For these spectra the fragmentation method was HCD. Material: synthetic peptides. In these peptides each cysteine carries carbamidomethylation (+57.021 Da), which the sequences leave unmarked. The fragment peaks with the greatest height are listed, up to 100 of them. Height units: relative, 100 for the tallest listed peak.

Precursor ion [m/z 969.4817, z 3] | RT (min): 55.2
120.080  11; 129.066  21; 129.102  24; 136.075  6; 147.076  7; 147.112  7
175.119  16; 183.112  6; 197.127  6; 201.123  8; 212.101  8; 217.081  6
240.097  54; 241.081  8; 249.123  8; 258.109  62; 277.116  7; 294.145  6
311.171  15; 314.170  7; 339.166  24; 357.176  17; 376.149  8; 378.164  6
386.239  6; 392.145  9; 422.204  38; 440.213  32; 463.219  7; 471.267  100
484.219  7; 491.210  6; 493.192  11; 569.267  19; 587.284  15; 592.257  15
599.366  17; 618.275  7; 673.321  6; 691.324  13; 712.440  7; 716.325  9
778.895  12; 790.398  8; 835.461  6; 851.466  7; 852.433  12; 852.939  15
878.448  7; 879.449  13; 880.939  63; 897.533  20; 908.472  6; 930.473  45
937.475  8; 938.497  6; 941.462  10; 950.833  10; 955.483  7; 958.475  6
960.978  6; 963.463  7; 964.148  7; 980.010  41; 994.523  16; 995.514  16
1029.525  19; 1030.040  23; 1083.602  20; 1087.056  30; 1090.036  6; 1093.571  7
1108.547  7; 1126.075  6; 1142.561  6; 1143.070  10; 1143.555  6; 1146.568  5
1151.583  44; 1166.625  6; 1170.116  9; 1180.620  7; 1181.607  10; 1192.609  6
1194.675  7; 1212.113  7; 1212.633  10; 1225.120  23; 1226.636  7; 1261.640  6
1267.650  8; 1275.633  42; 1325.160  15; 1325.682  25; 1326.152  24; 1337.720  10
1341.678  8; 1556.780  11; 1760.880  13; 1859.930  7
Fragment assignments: 175.119: y(1) +R, 471.267: y(4) +PAQ, 599.366: y(5) +K, 712.440: y(6) +L, 897.533: y(8) +GQ, 1083.602: y(9) +W, 1212.633: y(10) +E, 1341.678: y(11) +E, 1556.780: y(13) +SQ, 778.895: y(13)^2+, 852.433: y(14)^2+ +F, 1760.880: y(15) +G, 880.939: y(15)^2+, 1859.930: y(16) +V, 930.473: y(16)^2+, 980.010: y(17)^2+ +V, 1029.525: y(18)^2+ +V, 1087.056: y(19)^2+ +D, 1151.583: y(20)^2+ +E, 1225.120: y(21)^2+ +F, 1275.633: y(22)^2+ +T, 1325.160: y(23)^2+ +V, 258.109: b(2) +EQ, 357.176: b(3) +V, 1146.568: b(10), 1142.561: y(20)-H2O^2+, 1143.070: y(20)-NH3^2+, 240.097: b(2)-H2O, 241.081: b(2)-NH3, 339.166: b(3)-H2O, 440.213: b(4)-H2O, 587.284: b(5)-H2O, 716.325: b(6)-H2O, 963.463: precursor-H2O^3+, 183.112: VT-H2O internal, 201.123: VT internal, 249.123: TF internal, 277.116: FE internal, 314.170: DVV internal, 378.164: TFE internal, 392.145: FED internal, 491.210: FEDV internal, 493.192: TFED internal, 120.080: imm F, 852.939: y(14)^2+ M+1
ID: EQVTFEDVVVGFSQEEWGQLKPAQR (0.99)
Elemental formula: C130H196N34O42; Precursor error: -0.5 ppm; Bond coverage: 19 of 24; Order not shown by the fragments: E1-Q2, S13-Q14, G18-Q19, P22-Q24